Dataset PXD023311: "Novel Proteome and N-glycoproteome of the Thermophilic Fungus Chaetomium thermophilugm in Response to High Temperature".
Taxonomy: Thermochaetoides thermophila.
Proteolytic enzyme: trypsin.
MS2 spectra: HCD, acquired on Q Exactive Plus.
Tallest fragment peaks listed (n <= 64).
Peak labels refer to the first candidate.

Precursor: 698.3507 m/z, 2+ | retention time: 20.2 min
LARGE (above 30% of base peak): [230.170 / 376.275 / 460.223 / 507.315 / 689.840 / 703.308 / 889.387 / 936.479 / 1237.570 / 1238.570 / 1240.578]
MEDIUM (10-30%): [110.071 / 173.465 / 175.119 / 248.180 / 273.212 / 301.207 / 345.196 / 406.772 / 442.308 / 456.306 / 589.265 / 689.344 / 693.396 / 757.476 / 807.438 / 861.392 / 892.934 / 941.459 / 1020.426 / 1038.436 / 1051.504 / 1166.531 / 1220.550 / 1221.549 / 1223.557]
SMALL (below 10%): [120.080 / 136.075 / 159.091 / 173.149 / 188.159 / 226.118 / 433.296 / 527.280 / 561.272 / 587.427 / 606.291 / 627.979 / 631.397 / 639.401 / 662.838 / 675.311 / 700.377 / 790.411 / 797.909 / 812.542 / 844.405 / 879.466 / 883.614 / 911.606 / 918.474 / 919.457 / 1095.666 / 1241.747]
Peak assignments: {"immonium W": 159.091, "whole tag": 230.170, "b1": 345.196, "y1": 376.275, "b2": 460.223, "y2": 507.315, "a3": 561.272, "b3": 589.265, "a4": 675.311, "prec-H2O 2+": 689.344, "prec-NH3 2+": 689.840, "y3": 693.396, "b4": 703.308, "y4-NH3": 790.411, "y4": 807.438, "a5": 861.392, "b5": 889.387, "y5-H2O": 918.474, "y5-NH3": 919.457, "y5": 936.479, "b6": 1020.426, "y6": 1051.504}
Hits: {"[TMT6plex]-DDENWMK[TMT6plex]": "99%"}
Modifications: a TMT 6/10/11-plex tag on the N-terminus and a TMT 6/10/11-plex tag on K7
Calculated monoisotopic mass: 1394.6906 Da
Mass error: -2.7 ppm
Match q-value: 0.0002
From protein: Succinate dehydrogenase [ubiquinone] flavoprotein subunit, mitochondrial (CTHT_0057970, G0SCP6)
Position in protein: 603-609
Measured neutral mass: 1394.687 Da
Stretches of unproven order: none